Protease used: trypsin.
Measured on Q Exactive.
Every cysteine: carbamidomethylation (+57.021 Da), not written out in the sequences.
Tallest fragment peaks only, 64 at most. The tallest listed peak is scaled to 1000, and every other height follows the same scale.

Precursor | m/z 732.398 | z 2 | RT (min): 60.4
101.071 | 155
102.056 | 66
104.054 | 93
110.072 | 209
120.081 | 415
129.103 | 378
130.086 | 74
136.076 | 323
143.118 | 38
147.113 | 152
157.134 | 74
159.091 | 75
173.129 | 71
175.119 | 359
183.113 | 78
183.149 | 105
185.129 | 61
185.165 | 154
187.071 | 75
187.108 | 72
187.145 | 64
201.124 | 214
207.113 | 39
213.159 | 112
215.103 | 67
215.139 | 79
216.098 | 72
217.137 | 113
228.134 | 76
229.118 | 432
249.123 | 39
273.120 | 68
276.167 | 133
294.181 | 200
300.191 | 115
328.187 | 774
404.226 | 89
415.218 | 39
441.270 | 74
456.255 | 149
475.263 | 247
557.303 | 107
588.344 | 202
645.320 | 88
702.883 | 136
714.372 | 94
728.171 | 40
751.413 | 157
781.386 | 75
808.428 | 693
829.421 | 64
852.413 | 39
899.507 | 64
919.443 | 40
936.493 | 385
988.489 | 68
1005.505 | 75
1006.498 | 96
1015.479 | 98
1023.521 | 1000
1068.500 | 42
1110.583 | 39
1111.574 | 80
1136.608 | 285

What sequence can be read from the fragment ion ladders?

The precursor m/z of 732.398 at charge 2+ translates to a neutral mass of 1462.781 Da.

y ions read from the C-terminal end; the starting point is water plus a proton (19.018):
y1 175.119: +156.101 = R
y2 276.167: +101.048 = T
y3 404.226: +128.059 = Q
y4 475.263: +71.037 = A
y5 588.344: +113.081 = L/I
y6 751.413: +163.069 = Y
y7 808.428: +57.015 = G
y8 936.493: +128.065 = Q
y9 1023.521: +87.028 = S
y10 1136.608: +113.087 = L/I
Difference between MH+ and the last y ion: 327.18 = a gap, left open

Series: b; read from: N-terminus; start: a proton (1.007):
b2 229.118: +228.111 = maybe D + L/I, or E + V, or M + P; order not shown
b3 328.187: +99.069 = V
b4 441.270: +113.083 = L/I

From these steps alone: [228.111 Da]VLSQGYLAQTR. L is written for L/I.

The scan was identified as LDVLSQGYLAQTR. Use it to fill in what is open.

- LD: calculated 228.111, observed 228.111
The whole peptide comes to 1462.778 Da, against 1462.781 measured.

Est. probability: 99%
Peak assignments: imm Q = 101.071; imm Y = 136.076; int LA-CO = 157.134; y1 = 175.119; int LA = 185.129; int VL-CO = 185.165; int DV-CO = 187.108; a2 = 201.124; int VL = 213.159; int DV = 215.103; int SQ = 216.098; b2 = 229.118; int SQG = 273.120; y2 = 276.167; a3 = 300.191; b3 = 328.187; y3 = 404.226; int DVLS = 415.218; b4 = 441.270; y4 = 475.263; y5 = 588.344; y6 = 751.413; y7 = 808.428; y8 = 936.493; y9-H2O = 1005.505; y9-NH3 = 1006.498; y9 = 1023.521; y10 = 1136.608
Probable co-eluting peptide: RIEFGPEGELTDADTVYQR/3 at m/z 732.69, with y6 = 781.386; b7 = 829.421; b9 = 1015.479; y9 = 1068.500